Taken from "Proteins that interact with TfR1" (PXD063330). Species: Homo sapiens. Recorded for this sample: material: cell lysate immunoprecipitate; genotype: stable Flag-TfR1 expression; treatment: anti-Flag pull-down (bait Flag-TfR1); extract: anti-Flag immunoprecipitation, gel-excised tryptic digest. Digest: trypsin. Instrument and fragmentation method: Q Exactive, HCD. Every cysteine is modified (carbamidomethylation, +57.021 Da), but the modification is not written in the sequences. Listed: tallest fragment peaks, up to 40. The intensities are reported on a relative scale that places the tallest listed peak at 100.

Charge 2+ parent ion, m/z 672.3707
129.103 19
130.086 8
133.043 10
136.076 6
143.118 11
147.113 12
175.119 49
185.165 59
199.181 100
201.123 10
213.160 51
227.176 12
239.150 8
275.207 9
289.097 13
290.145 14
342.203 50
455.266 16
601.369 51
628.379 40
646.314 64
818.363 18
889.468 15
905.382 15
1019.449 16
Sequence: LIDLCQPTQKK, 0.99
Mods: only the fixed ones
Cleavages seen: 5 of 10
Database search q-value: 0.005
From protein: Structural maintenance of chromosomes protein 1A (SMC1A, Q14683)
Position in protein: 519-529
Protein's organism: Homo sapiens
Residues the ladder does not order: L4-Q6, P7-Q9
Peak identities: y1-18 (129.103), y1-17 (130.086), C(cam) immonium (133.043), y1 (147.113), a2 (199.181), b2 (227.176), y2 (275.207), b3 (342.203), y5 (601.369)